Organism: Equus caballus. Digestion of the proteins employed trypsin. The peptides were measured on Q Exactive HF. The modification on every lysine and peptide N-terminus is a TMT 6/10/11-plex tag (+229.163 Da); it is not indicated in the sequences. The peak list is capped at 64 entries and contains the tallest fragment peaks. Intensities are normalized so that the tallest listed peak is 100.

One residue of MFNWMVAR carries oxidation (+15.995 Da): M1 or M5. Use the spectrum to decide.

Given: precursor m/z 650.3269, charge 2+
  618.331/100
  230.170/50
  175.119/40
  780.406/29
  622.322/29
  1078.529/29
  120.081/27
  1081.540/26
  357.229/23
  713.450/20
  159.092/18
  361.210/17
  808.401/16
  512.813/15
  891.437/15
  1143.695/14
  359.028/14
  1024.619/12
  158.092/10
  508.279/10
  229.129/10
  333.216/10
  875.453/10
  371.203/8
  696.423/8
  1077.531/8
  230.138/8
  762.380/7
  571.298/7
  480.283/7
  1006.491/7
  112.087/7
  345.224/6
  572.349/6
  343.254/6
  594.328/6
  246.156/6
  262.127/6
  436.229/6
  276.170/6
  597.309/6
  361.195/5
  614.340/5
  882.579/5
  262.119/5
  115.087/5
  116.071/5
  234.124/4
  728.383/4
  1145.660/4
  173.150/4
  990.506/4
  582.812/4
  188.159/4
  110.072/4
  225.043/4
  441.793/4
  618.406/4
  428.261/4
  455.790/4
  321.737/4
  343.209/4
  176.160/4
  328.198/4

Putting the modification on M5 matches b1 at 361.210, b3 at 622.322 and b4 at 808.401; putting it on M1 does not. The site is M5, that is, MFNWM[Oxidation]VAR.

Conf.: 0.99
Peak annotations:
y1 +R 175.119
y2 +A 246.156
y3 +V 345.224
b1 +M 361.210
b2 +F 508.279
b3 +N 622.322
b4 +W 808.401
y1-NH3 158.092
y2-NH3 229.129
y3-NH3 328.198
y4-CH4SO 428.261
y5-CH4SO 614.340
y6-CH4SO 728.383
y7-CH4SO 875.453
b5-CH4SO 891.437
b6-CH4SO 990.506
a1 333.216
a2 480.283
a3 594.328
a4 780.406
precursor-CH4SO++ 618.331
immonium R-NH3 112.087
immonium F 120.081
immonium W 159.092
cleaved tag 230.170